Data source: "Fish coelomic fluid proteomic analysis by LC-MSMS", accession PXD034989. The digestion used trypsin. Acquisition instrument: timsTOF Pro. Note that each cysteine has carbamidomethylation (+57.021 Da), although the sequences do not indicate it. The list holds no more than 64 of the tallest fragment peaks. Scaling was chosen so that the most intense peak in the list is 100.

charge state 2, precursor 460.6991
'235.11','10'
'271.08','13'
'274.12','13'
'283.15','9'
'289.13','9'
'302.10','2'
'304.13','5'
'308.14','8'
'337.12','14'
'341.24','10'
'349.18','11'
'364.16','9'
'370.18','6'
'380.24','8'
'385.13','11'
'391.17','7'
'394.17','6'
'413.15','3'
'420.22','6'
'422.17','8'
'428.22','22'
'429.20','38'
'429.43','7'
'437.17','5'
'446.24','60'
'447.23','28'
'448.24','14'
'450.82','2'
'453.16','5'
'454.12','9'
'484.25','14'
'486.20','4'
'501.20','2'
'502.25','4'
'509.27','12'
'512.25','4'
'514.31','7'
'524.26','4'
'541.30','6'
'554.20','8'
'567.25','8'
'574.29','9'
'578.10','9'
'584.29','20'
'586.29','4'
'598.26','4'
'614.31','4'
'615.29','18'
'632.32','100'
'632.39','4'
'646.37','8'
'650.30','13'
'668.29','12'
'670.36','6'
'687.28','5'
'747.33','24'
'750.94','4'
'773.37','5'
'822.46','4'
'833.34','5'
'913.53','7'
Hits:
  (ac)-MDWPSSR	95%
Mods: acetylation on the N-terminus | Chemical formula: C39H57N11O13S | Calculated mass: 919.3858 Da | Mass error: -2.3 ppm | Bonds covered: 4 of 6 | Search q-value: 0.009 | Neutral mass: 919.384 Da | Order not shown by the fragments: S5-R7
Ions assigned: [(349.18, "y3"), (446.24, "y4"), (632.32, "y5"), (747.33, "y6"), (428.22, "y4-H2O"), (429.20, "y4-NH3"), (614.31, "y5-H2O"), (615.29, "y5-NH3"), (486.20, "internal DWPS")]